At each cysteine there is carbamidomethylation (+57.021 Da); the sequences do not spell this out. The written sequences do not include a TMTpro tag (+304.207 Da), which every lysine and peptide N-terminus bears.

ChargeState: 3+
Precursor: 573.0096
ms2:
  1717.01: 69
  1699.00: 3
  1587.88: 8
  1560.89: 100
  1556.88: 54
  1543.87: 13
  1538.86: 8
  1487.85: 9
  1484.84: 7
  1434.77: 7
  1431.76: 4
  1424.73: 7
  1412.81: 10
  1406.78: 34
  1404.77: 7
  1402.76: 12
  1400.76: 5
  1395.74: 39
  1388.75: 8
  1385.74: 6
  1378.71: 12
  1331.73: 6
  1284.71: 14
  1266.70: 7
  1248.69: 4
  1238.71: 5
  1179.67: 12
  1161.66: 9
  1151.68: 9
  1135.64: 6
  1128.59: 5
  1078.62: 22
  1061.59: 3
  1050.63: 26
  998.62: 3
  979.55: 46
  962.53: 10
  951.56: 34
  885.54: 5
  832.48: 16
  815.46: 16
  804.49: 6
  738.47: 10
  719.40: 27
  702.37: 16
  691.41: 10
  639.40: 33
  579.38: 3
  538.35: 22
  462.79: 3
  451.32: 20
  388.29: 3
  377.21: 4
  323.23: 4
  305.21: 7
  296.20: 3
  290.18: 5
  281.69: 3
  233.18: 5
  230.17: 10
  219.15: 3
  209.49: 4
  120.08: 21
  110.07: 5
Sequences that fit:
* REELFVTSK (prob. 0.99)
PTMs: only the fixed ones | Molecular formula: C65[13C]14H131N15[15N]4O22 | Theoretical neutral mass: 1716.0067 Da | Matched intensity: 52% | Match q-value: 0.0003 | Protein: alcohol dehydrogenase (NADP(+)) (AKR1A1, A0A9F5IAL9) | Residues: 78-86 | Organism: Python bivittatus | Measured neutral mass: 1716.007 Da
What each peak is: 451.32 y1, 538.35 y2, 639.40 y3, 738.47 y4, 885.54 y5, 998.62 y6, 719.40 b3, 832.48 b4, 979.55 b5, 1078.62 b6, 1179.67 b7, 1266.70 b8, 1238.71 y8-H2O, 702.37 b3-NH3, 815.46 b4-NH3, 962.53 b5-NH3, 1061.59 b6-NH3, 1161.66 b7-H2O, 1248.69 b8-H2O, 691.41 a3, 804.49 a4, 951.56 a5, 1050.63 a6, 1151.68 a7, 1717.01 parent, 120.08 immonium F, 305.21 intact tag

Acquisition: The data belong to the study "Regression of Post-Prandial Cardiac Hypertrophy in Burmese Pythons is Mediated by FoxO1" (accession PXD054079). This one is from Python bivittatus. Sample conditions: material: heart ventricle tissue; mixed: pooled feeding timepoints (TMT multiplex). Enzymatic digestion was performed using trypsin. The measurements were made on Q Exactive HF-X. Processing: isotope clusters collapsed and converted to charge 1; other peaks left as measured.